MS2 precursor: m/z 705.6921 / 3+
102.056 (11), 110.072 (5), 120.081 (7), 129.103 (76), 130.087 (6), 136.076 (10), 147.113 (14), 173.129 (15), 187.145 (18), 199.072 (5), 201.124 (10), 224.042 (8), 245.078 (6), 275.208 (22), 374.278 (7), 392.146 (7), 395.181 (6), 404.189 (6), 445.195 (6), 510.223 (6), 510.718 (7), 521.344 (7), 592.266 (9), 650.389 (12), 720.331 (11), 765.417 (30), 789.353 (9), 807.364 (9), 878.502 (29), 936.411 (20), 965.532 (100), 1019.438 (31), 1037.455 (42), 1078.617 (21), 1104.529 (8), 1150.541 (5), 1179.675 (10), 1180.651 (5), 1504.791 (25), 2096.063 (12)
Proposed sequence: KYGEQNSETISLDEFVKK (prob. 99%)
Mods: none
Theoretical neutral mass: 2114.0532 Da
Share of listed intensity explained: 85%
From protein: Threonine--tRNA ligase 1 (thrS, P18255)
Location: 619-636
Species: Bacillus subtilis
Order not shown by the fragments: K1-N6
Peaks accounted for: E immonium at 102.056; F immonium at 120.081; y1-H2O at 129.103; y1-NH3 at 130.087; Y immonium at 136.076; y1 at 147.113; internal IS-CO at 173.129; internal IS at 201.124; internal DE at 245.078; y2 at 275.208; y3 at 374.278; internal DEF at 392.146; b7-H2O++ at 395.181; b7++ at 404.189; internal SLDE at 445.195; b9-H2O++ at 510.223; b9-NH3++ at 510.718; y4 at 521.344; y5 at 650.389; b6 at 720.331; y6 at 765.417; b7-H2O at 789.353; b7 at 807.364; y7 at 878.502; b8 at 936.411; y8 at 965.532; b9-H2O at 1019.438; b9 at 1037.455; y9 at 1078.617; b10 at 1150.541; y10 at 1179.675

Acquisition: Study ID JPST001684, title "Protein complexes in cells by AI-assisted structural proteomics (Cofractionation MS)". Organism(s): Bacillus subtilis subsp. subtilis str. 168. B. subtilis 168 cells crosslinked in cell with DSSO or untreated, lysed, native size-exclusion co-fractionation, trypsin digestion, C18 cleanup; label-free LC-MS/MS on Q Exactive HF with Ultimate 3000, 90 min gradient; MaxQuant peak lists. Proteins were digested with trypsin.